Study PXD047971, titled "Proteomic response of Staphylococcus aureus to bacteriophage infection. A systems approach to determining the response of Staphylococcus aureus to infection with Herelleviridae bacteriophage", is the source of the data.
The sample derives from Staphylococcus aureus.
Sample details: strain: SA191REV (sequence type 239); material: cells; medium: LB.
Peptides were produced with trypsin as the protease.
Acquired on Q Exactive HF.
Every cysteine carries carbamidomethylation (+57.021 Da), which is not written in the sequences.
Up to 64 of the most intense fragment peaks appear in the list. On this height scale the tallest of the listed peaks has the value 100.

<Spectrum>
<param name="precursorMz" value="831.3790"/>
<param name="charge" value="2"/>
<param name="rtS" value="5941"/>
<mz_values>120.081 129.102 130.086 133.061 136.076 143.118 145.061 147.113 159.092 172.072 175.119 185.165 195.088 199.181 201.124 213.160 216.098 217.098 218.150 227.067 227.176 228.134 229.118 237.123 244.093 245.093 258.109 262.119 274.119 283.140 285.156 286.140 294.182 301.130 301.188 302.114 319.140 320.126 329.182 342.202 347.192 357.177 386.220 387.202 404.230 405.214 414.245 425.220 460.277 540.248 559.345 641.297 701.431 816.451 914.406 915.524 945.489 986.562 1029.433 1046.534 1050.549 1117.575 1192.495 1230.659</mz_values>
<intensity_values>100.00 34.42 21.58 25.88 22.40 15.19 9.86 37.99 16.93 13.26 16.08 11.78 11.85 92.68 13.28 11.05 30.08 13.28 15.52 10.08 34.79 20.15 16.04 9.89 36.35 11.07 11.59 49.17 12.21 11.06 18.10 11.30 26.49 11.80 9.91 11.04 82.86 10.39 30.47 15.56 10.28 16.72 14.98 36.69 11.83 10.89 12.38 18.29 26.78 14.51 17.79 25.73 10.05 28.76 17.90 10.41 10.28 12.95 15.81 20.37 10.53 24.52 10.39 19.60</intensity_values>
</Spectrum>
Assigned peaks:
  120.081 immonium F
  199.181 a2
  147.113 y1
  227.176 b2
  129.102 y1-H2O
  294.182 y2
  641.297 y5
  136.076 immonium Y
  130.086 y1-NH3
  425.220 y3
  914.406 y7
  159.092 immonium W
  357.177 internal IDQ
  1029.433 y8
  342.202 b3
  540.248 y4
  1192.495 y9
Assignment: IIDQYDSWTDMFK
Confidence in the match: 0.99
PTMs: none
Chemical formula: C76H108N16O24S
Monoisotopic mass: 1660.7443 Da
Error: -0.5 ppm
Matched intensity: 38%
Species: Staphylococcus aureus
Observed mass: 1660.743 Da
Order not fixed by the main ion series: S7-W8
Probable second peptide in the scan: FNGILATEGAEVLEAK, 2+, precursor 831.44. Ions: y2 218.150, b2 262.119, b3 319.140, y3 347.192, y4 460.277, y5 559.345, y9 945.489, y10 1046.534, y11 1117.575, y12 1230.659